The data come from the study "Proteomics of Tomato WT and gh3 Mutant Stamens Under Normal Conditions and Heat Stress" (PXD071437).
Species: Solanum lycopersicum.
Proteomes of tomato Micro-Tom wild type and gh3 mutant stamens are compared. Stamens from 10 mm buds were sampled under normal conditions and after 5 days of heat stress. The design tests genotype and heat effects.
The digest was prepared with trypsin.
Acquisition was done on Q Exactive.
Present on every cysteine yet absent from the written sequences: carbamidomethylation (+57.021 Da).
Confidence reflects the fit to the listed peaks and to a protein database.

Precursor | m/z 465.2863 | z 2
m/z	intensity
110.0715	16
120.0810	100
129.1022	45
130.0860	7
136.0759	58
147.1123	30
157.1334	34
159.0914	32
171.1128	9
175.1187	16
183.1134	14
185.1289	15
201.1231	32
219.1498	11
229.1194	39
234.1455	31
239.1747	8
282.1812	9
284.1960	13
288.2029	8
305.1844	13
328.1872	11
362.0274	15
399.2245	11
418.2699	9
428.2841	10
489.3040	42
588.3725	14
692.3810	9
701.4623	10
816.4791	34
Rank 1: IDLVALASK
Reliability: secure
PTMs: none | Elemental formula: C42H76N10O13 | Monoisotopic mass: 928.5593 Da | Bond coverage: 8 of 8 | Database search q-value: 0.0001 | Measured neutral mass: 928.558 Da | Order not fixed by the main ion series: none
Peak assignments:
mz,ion
129.1022,y1-18
130.0860,y1-17
147.1123,y1
201.1231,a2
229.1194,b2
234.1455,y2
284.1960,LVA internal
305.1844,y3
328.1872,DLV internal
399.2245,DLVA internal
418.2699,y4
489.3040,y5
588.3725,y6
701.4623,y7
816.4791,y8